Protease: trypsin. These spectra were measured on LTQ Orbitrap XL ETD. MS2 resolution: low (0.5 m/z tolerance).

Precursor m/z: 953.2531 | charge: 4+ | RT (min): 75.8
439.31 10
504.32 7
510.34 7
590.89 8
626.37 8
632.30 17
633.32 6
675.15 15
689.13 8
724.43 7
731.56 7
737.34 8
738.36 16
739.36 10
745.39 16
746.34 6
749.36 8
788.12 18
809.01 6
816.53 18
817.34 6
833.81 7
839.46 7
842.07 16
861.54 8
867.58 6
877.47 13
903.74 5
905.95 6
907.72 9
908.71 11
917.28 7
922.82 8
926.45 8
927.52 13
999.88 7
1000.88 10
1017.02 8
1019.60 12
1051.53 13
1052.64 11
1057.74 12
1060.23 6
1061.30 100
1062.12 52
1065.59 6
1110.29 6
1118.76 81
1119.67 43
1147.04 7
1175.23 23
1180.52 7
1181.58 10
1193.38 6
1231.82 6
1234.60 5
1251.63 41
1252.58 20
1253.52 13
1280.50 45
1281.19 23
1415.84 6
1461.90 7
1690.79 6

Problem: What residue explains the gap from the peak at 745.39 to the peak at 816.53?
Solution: The spacing comes out at 71.14. That corresponds to alanine (A), residue mass 71.04.

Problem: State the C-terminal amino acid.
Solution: R, arginine.

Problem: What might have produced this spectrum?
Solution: LANDPNLTLVEAPLLDPNVQPLSAEQLQALQEEAR
Match confidence: near certain, 99%

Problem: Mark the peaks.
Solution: 504.32 y(4), 626.37 b(12)^2, 632.30 y(5), 633.32 y(5)+i, 737.34 y(13)^2, 738.36 b(7), 739.36 b(7)+i, 745.39 y(6), 746.34 y(6)+i, 788.12 b(15)^2, 816.53 y(7), 817.34 y(7)+i, 839.46 b(8), 842.07 y(15)^2, 905.95 y(16)^2, 926.45 y(8)-H2O, 927.52 y(8)-NH3, 1000.88 b(19)^2, 1051.53 b(10), 1057.74 y(9), 1061.30 y(19)^2, 1118.76 y(20)^2, 1175.23 y(21)^2, 1180.52 b(11), 1231.82 y(22)^2, 1234.60 b(12)-NH3, 1251.63 b(12), 1252.58 b(12)+i, 1280.50 y(23)^2, 1461.90 b(14)